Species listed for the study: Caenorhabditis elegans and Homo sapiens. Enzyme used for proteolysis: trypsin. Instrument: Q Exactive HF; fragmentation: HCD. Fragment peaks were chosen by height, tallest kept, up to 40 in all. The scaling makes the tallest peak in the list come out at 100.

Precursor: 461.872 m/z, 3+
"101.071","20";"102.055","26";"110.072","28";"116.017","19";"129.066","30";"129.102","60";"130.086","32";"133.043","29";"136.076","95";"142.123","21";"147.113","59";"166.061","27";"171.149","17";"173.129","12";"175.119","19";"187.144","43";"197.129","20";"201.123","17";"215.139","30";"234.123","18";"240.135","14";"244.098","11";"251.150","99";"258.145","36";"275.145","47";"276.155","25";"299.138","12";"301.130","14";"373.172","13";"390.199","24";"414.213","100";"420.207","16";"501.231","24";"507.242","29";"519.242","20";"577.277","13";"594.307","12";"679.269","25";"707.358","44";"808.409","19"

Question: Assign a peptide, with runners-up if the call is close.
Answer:
* IHYYQC[Carbamidomethyl]ENEK, probability 99%

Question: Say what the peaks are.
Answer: {"147.113": "y1", "276.155": "y2", "390.199": "y3", "519.242": "y4", "679.269": "y5", "251.150": "b2", "414.213": "b3", "577.277": "b4", "129.102": "y1-H2O", "130.086": "y1-NH3", "258.145": "y2-H2O", "373.172": "y3-NH3", "501.231": "y4-H2O", "301.130": "internal HY", "101.071": "immonium Q", "102.055": "immonium E", "110.072": "immonium H", "133.043": "immonium C(cam)", "136.076": "immonium Y"}

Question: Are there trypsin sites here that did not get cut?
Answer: There are none.

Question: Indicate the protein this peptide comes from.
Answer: Protein sleepless (C15H9.9, Q18032, Caenorhabditis elegans), residues 101 to 110.